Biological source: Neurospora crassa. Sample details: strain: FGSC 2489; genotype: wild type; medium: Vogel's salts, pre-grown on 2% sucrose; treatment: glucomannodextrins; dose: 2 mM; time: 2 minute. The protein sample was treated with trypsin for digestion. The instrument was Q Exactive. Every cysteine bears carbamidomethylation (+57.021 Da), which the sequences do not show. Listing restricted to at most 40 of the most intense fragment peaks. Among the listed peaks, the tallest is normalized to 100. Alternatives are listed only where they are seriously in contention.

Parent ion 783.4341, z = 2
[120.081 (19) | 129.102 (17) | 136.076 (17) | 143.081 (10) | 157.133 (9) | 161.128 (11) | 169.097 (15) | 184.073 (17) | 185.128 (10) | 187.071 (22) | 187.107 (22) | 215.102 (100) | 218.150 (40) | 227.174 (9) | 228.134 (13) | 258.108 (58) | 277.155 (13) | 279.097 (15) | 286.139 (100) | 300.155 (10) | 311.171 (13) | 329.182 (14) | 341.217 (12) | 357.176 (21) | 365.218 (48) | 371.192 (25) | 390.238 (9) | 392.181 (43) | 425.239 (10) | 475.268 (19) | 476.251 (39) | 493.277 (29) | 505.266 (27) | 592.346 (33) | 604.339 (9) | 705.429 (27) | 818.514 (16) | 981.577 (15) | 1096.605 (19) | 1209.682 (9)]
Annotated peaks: nothing assigned
Putative peptide: unassigned
Precursor neutral mass: 1564.854 Da